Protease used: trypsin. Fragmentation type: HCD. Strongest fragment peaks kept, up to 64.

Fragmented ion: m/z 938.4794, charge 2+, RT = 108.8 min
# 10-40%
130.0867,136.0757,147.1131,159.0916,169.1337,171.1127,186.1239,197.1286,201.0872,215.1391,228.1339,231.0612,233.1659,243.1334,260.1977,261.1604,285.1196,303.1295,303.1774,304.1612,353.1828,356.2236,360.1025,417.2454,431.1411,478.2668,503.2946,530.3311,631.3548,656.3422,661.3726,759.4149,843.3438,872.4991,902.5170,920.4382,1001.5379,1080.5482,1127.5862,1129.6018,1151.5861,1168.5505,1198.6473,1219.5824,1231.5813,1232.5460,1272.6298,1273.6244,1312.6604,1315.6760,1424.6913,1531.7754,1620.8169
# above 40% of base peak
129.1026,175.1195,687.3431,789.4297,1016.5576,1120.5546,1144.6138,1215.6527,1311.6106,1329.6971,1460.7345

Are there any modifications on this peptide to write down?
No modifications to list.

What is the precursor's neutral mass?
By the relation M = (m/z − 1.00728) × 2, M is 1874.944 Da.

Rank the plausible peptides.
LGSSAMNAQNIQMLLER 99%

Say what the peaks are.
{"1329.70": "y11", "1215.65": "y10", "175.12": "y1", "1144.61": "y9", "1016.56": "y8", "1460.73": "y12", "789.43": "y6", "417.25": "y3", "661.37": "y5", "902.52": "y7", "530.33": "y4", "1127.59": "y9-NH3", "304.16": "y2", "171.11": "b2", "1531.78": "y13", "1312.66": "y11-NH3", "656.34": "y11-H2O++", "303.13": "internal GSSA"}
Further peaks fit a co-eluting peptide: AGKPVIC[Carbamidomethyl]ATQMLESMIK, charge 2, m/z 938.99; its peaks: y1 147.11, y2 260.20, y4 478.27, y9 1080.55, y10 1151.59, y11 1311.61, y12 1424.69, y14 1620.82